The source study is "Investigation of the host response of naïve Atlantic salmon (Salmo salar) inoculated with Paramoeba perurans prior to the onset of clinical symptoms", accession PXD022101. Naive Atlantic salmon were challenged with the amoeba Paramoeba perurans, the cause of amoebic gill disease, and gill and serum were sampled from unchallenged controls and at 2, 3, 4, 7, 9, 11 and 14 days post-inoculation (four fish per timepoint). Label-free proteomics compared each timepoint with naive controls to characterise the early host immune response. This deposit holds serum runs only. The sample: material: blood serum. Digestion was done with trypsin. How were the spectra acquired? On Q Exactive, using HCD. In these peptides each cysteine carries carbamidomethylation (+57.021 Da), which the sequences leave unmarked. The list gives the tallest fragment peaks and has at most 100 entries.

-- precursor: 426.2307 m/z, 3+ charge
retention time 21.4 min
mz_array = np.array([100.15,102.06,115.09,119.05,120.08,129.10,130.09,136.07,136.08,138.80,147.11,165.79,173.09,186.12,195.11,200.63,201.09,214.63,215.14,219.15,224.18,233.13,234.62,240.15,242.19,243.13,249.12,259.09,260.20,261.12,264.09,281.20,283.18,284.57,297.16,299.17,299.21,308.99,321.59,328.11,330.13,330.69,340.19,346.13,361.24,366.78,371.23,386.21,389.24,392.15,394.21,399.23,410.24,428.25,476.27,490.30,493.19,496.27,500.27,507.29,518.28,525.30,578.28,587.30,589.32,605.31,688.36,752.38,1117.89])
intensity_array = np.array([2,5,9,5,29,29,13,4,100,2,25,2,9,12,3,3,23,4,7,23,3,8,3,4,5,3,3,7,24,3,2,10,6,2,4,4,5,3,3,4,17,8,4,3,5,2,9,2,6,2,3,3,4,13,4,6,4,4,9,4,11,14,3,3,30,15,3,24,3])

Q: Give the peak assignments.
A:
  147.11 y1
  260.20 y2
  389.24 y3
  518.28 y4
  589.32 y5
  752.38 y6
  186.12 b2
  299.21 b3
  428.25 b4
  214.63 b4++
  525.30 b5
  129.10 y1-H2O
  130.09 y1-NH3
  242.19 y2-H2O
  371.23 y3-H2O
  500.27 y4-H2O
  281.20 b3-H2O
  410.24 b4-H2O
  507.29 b5-H2O
  173.09 int(AE-CO)
  201.09 int(AE)
  215.14 int(LE-CO)
  233.13 int(PY-CO)
  243.13 int(LE)
  259.09 int(EE)
  261.12 int(PY)
  330.13 int(AEE)
  340.19 int(LEP)
  493.19 int(YAEE)
  102.06 Imm-E
  136.08 Imm-Y

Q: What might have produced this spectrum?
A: GKLEPYAEEIK
Posterior probability: 99%
Not ruled out: none

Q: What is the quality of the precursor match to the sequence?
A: Theoretical m/z 426.2310; mass error -0.6 ppm.

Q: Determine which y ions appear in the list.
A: y1, y2, y3, y4, y5 and y6.